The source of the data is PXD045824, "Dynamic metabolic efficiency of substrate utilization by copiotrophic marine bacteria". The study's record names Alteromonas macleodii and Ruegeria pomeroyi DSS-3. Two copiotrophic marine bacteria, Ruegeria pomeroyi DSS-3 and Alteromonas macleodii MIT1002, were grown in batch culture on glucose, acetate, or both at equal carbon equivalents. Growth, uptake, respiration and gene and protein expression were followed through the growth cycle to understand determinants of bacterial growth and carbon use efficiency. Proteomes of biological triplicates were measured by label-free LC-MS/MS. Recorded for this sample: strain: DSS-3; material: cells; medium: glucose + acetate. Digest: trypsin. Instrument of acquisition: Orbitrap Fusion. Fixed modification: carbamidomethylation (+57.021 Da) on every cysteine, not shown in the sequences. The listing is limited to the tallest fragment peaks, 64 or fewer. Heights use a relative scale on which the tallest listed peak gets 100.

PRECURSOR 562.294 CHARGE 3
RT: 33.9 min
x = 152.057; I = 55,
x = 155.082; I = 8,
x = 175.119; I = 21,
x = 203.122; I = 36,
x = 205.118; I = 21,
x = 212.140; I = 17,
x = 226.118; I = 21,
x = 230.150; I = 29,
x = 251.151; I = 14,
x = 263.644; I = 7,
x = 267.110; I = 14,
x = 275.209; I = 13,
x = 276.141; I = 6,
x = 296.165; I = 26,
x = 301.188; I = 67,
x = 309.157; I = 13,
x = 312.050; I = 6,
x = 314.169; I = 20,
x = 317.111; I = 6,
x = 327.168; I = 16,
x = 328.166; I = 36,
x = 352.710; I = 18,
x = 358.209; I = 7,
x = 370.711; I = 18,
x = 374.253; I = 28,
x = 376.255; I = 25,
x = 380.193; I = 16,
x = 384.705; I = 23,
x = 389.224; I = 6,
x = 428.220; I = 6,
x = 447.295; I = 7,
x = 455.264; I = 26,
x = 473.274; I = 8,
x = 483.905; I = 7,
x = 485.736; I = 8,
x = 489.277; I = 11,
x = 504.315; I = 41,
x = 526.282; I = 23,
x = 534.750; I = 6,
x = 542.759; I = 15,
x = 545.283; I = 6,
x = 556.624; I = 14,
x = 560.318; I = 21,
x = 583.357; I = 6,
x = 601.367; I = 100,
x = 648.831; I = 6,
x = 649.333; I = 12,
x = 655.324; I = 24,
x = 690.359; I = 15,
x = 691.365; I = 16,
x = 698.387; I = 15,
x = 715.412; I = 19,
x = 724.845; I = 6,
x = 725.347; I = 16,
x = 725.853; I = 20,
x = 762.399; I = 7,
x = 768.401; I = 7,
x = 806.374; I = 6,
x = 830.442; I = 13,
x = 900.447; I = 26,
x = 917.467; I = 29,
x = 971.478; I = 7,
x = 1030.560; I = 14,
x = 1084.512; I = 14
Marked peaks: {"275.209": "y2 +KK", "376.255": "y3 +T", "447.295": "y4 +A", "504.315": "y5 +G", "601.367": "y6 +P", "301.188": "y6(2+)", "715.412": "y7 +N", "358.209": "y7(2+)", "830.442": "y8 +D", "917.467": "y9 +S", "1030.560": "y10 +L", "648.831": "y12(2+) +HE", "276.141": "b2 +M[Oxidation]K", "389.224": "b3 +L", "526.282": "b4 +H", "263.644": "b4(2+)", "655.324": "b5 +E", "328.166": "b5(2+)", "768.401": "b6 +L", "384.705": "b6(2+)", "428.220": "b7(2+) +S", "485.736": "b8(2+) +D", "1084.512": "b9 +N", "542.759": "b9(2+)", "583.357": "y6-H2O", "698.387": "y7-NH3", "900.447": "y9-NH3", "212.140": "b2-CH4SO", "556.624": "parent-NH3(3+)", "155.082": "int PG", "226.118": "int PGA", "230.150": "int TK", "251.151": "int LH", "267.110": "int HE", "317.111": "int SDN", "327.168": "int PGAT", "380.193": "int LHE", "455.264": "int PGATK"}
Putative IDs: {"M[Oxidation]KLHELSDNPGATKK": 0.99}
Modified residues: oxidation on M1
Backbone bonds with an ion: 12 of 14
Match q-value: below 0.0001
Source protein: Large ribosomal subunit protein uL15 (rplO, Q5LW38)
Location: 1-15
Protein's organism: Ruegeria pomeroyi
Neutral mass: 1683.860 Da